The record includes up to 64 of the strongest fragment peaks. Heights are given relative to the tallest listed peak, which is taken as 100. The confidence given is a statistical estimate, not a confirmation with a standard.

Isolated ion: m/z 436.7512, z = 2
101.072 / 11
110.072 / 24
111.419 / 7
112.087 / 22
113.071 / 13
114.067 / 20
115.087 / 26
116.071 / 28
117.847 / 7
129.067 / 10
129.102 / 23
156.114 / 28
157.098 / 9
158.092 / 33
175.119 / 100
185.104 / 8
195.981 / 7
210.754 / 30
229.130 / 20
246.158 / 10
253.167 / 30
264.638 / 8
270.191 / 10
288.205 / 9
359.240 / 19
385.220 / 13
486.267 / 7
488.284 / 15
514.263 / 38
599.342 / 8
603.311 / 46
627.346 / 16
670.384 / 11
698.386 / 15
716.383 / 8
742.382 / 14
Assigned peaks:
175.119,y1 +R
246.158,y2 +A
359.240,y3 +I
488.284,y4 +E
603.311,y5 +D
270.191,b2 +LR
385.220,b3 +D
514.263,b4 +E
627.346,b5 +I
698.386,b6 +A
158.092,y1-NH3
229.130,y2-NH3
742.382,y6-NH3
253.167,b2-NH3
486.267,a4
112.087,immonium R-NH3
Plausible peptides: {"LRDEIAR": "firm, 99%"}
Error: +0.3 ppm | Backbone bonds with an ion: 5 of 6 | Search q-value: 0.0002 | Protein: ATPase (H16_A2973, Q0K7H2) | Protein's organism: Cupriavidus necator | Neutral mass: 871.488 Da

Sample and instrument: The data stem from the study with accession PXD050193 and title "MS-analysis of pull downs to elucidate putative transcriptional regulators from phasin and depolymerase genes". Material from Cupriavidus necator H16 was analysed. Protease for the digest: trypsin. The mass spectrometer used for acquisition was Q Exactive HF. Fragments with a clear isotope pattern were recalculated as singly charged ions.